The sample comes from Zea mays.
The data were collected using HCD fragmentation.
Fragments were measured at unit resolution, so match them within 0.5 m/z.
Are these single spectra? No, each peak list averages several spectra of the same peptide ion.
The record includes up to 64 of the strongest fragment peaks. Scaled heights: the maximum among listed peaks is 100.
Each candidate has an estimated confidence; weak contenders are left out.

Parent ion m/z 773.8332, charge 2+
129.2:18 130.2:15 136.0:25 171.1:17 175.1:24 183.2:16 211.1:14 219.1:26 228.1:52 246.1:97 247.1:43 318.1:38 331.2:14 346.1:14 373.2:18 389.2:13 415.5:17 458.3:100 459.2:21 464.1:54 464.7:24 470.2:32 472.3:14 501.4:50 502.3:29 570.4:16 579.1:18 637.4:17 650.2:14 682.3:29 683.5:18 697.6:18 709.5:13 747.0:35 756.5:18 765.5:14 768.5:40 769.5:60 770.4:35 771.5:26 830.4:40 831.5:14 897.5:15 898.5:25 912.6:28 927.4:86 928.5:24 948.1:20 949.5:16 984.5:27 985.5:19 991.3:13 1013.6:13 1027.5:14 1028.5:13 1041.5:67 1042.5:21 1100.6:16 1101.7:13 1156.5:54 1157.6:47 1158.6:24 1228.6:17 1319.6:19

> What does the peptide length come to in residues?
14 residues long.

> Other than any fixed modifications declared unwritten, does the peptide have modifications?
Yes, as follows: carbamidomethylation on C9.

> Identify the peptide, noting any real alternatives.
INYDGGPPC(cam)DPDAR
Confidence: high

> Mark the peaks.
458.3 y4+ | 246.1 y2+ | 927.4 y8+ | 1041.5 y10+ | 464.1 y8++ | 1156.5 y11+ | 228.1 b2+ | 1157.6 y11+ iso1 | 830.4 y7+ | 984.5 y9+ | 136.0 imm Y | 175.1 y1+ | 928.5 y8+ iso1 | 1042.5 y10+ iso1 | 459.2 y4+ iso1 | 1319.6 y12+ | 985.5 y9+ iso1 | 373.2 b3-H2O+ | 579.1 y11++ | 831.5 y7+ iso1

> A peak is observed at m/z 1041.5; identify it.
Ion y10+ is the peak at m/z 1041.5: the last 10 residues (GGPPCDPDAR), charge 1+.

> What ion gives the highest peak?
The ion y4+ accounts for m/z 458.3: the last 4 residues (PDAR), charge 1+.